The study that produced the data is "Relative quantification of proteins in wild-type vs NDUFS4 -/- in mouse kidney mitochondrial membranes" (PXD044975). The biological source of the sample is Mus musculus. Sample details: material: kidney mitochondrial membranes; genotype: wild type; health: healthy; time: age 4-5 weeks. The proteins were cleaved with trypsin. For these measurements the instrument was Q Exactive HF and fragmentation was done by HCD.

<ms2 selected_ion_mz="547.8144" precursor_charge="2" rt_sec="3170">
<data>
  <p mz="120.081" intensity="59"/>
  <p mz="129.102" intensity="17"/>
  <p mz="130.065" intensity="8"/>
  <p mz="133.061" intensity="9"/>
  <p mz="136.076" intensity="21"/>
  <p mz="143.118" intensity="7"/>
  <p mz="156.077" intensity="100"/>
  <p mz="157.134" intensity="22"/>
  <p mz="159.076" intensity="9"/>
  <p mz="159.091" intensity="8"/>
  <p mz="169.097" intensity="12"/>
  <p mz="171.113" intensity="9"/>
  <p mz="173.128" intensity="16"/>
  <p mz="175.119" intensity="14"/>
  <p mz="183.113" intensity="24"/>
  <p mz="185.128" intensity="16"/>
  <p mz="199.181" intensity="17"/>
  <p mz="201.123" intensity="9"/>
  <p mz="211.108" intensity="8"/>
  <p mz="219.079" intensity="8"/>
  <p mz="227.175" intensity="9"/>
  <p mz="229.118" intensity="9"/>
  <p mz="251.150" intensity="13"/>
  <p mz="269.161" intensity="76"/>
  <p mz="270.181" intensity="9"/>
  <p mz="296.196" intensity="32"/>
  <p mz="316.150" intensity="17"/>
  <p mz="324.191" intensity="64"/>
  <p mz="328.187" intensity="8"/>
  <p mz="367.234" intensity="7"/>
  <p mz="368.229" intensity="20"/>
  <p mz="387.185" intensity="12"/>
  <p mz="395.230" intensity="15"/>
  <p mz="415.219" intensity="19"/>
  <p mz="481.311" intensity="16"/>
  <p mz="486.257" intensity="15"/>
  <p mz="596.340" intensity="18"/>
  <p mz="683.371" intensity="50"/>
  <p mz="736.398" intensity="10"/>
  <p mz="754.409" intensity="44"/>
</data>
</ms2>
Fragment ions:
- 156.077: y1
- 269.161: y2
- 368.229: y3
- 481.311: y4
- 596.340: y5
- 683.371: y6
- 754.409: y7
- 251.150: y2-H2O
- 736.398: y7-H2O
- 211.108: b2-NH3
- 324.191: b3-NH3
- 395.230: b4-NH3
- 157.134: int(IA-CO)
- 159.076: int(AS)
- 185.128: int(IA)
- 201.123: int(DL-CO)
- 229.118: int(DL)
- 316.150: int(SDL)
- 328.187: int(DLV)
- 387.185: int(IASD)
- 415.219: int(SDLV)
ID: QVIASDLVLH (prob. 99%)
Mods: none; Calculated monoisotopic mass: 1093.6132 Da; Mass error: +1.0 ppm; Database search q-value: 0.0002